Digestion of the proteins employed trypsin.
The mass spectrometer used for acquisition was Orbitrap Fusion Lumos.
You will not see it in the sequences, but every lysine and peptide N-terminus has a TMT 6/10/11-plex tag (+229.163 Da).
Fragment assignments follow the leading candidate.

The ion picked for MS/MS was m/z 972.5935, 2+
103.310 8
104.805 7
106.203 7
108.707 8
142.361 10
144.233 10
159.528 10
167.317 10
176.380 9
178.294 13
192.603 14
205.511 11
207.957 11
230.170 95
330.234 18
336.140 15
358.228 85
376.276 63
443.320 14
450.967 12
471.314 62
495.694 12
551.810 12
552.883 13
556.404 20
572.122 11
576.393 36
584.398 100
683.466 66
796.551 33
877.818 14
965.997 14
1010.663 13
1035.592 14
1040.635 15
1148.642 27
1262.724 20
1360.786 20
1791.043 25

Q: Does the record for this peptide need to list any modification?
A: No.

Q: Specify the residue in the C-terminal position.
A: K = lysine.

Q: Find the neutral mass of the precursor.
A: Result 1943.172 Da; calc: (m/z − 1.00728) × 2.

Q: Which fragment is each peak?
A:
  376.276 y1 +K
  576.393 y3 +SI
  1148.642 y8
  1360.786 y10 +VI
  358.228 b1 +Q
  471.314 b2 +L
  584.398 b3 +L
  683.466 b4 +V
  796.551 b5 +I
  330.234 a1
  443.320 a2
  556.404 a3
  230.170 intact tag

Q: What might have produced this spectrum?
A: QLLVINESIESIK (confident, 99%)

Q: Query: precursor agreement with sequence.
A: The deviation from the calculated m/z of 972.5927 is +0.8 ppm.

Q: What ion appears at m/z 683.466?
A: That peak, m/z 683.466, is b4: the first 4 residues (QLLV), charge 1+.